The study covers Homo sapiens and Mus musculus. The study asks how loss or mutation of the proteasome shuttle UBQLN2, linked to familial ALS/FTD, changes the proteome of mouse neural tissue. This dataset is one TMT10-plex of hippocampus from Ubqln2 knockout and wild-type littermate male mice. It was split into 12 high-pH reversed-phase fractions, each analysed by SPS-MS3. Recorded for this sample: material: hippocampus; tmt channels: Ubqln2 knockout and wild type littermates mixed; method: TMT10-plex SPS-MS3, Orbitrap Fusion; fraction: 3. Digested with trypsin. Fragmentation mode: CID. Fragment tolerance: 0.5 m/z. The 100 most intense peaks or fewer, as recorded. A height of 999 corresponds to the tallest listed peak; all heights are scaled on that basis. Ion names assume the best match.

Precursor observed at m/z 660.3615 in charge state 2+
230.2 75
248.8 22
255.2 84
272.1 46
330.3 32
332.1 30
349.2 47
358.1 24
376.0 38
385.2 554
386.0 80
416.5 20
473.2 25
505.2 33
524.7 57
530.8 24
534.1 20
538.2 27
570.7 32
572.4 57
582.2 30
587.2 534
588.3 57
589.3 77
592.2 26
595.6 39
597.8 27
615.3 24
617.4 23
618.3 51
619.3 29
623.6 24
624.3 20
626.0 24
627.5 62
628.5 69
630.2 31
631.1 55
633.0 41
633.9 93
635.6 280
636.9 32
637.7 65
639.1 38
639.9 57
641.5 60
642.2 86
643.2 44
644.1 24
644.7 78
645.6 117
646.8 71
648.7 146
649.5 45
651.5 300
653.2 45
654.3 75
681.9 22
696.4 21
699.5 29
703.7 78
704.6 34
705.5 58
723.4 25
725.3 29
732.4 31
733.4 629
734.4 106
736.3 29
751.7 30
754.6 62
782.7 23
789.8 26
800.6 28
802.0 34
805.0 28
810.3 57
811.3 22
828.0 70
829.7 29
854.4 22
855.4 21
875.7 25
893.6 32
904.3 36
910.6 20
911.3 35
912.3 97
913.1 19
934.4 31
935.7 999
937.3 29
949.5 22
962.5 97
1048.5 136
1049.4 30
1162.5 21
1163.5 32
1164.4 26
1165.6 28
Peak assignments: 255.2: y2-NH3, 272.1: y2, 385.2: y3, 386.0: y3 isotope, 505.2: b2, 587.2: y5, 588.3: y5 isotope, 618.3: b3, 651.5: precursor-H2O 2+, 733.4: b4, 734.4: b4 isotope, 962.5: y8, 1048.5: b7, 1049.4: b7 isotope
Suggested sequence: [+229.1629]-QFLDSDIPR (high, 90%)
PTMs: a TMT 6/10/11-plex tag on the N-terminus
Elemental formula: C56[13C]4H95N14[15N]O18
Theoretical neutral mass: 1318.7084 Da
Mass error: +0.0 ppm
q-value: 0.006
From protein: plus-end-directed kinesin ATPase (Kif1a, Q3UH16)
Taxon: Mus musculus